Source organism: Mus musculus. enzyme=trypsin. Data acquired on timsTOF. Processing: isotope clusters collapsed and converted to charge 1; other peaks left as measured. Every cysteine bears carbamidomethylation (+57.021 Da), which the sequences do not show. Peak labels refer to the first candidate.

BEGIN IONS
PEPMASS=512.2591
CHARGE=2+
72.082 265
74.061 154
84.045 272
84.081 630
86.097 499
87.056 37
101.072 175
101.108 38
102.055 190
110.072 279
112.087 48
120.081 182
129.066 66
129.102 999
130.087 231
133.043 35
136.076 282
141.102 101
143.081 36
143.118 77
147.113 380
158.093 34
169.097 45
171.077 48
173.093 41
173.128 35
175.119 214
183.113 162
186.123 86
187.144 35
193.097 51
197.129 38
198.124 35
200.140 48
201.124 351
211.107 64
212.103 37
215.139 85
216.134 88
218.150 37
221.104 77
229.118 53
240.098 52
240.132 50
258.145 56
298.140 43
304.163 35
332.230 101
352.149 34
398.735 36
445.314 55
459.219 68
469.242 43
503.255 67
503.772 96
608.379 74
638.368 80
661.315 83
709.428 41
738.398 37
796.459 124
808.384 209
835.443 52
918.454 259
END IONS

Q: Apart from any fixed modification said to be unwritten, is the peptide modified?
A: Modifications to report: none.

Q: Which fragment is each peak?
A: 175.119 is y1; 304.163 is y2; 661.315 is y5; 808.384 is y6; 216.134 is b2; 158.093 is y1-NH3; 198.124 is b2-H2O; 503.255 is precursor-H2O(2+); 72.082 is imm V; 84.045 is imm E-H2O; 84.081 is imm K-NH3; 101.108 is imm K; 102.055 is imm E; 112.087 is imm R-NH3; 120.081 is imm F

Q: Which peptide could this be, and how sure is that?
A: SKFEEVER, probability 90%

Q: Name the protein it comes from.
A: Glucosidase 2 subunit beta (Prkcsh, O08795), residues 368 to 375.

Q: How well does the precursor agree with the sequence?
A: We calculate m/z 512.2589, so the error is +0.4 ppm.

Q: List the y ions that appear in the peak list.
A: y1, y2, y5 and y6.